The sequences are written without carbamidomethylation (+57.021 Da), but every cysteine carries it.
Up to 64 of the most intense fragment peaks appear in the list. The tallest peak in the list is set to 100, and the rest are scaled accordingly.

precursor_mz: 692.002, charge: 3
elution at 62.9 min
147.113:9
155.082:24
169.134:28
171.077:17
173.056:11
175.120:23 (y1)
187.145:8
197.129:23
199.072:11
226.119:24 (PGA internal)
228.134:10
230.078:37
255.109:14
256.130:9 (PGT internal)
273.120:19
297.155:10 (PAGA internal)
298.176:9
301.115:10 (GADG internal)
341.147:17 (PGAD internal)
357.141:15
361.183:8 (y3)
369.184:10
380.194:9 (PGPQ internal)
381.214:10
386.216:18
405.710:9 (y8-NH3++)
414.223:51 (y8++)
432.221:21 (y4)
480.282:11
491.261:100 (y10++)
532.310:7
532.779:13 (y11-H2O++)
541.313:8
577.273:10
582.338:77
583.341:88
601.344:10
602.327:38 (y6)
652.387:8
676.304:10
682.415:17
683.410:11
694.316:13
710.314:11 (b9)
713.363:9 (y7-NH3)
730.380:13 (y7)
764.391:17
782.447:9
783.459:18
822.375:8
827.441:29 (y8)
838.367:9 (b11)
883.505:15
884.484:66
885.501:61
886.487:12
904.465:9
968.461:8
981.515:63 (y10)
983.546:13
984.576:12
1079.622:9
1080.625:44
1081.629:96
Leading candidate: GSPGADGPAGAPGTPGPQGIAGQ[Deamidated]R
How sure: probable
Could also be: none found
Modified residues: deamidation on Q23
Explained intensity: 34%
Cleavages seen: 9 of 23
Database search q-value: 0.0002
Protein's organism: Homo sapiens

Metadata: Peptides were produced with trypsin as the protease. Measured on Q Exactive HF (HCD).